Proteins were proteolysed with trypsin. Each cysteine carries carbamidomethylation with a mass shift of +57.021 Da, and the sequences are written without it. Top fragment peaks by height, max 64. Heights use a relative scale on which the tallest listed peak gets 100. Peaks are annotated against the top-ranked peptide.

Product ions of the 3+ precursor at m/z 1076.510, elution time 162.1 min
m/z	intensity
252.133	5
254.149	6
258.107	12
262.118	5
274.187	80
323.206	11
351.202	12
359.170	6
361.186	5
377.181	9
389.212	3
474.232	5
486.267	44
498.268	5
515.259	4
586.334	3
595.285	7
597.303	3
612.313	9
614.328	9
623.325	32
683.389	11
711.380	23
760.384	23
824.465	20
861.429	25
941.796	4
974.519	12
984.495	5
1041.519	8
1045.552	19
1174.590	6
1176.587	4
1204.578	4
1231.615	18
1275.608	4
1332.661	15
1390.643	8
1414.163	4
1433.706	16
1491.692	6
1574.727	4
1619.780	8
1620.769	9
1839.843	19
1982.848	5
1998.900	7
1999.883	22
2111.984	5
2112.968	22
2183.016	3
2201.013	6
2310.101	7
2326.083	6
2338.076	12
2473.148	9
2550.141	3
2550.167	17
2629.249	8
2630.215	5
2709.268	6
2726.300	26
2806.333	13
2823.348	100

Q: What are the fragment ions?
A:
274.187,y2
389.212,y3
486.267,y4
623.325,y5
760.384,y6
861.429,y7
974.519,y8
1045.552,y9
1174.590,y10
1231.615,y11
1332.661,y12
1433.706,y13
1619.780,y15
1839.843,y17
1999.883,y18
2112.968,y19
2326.083,y21
2473.148,y22
2629.249,y24
2726.300,y25
2823.348,y26
258.107,b3
1982.848,y18-NH3
2709.268,y25-NH3
2806.333,y26-NH3
252.133,internal PPG
254.149,internal PGV
262.118,internal FN
351.202,internal PPGV
361.186,internal VFN
498.268,internal PPGVF
515.259,internal PGVFN
612.313,internal PPGVFN
614.328,internal PGVFNV

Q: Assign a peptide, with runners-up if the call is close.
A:
1) EAGFPPGVFNVICGYGETTGEALTHHPDVR [confident, 99%]

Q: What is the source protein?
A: Aldehyde dehydrogenase,putative (G4LWI3), residues 202 to 231; it is shared, with other genes numbering 1.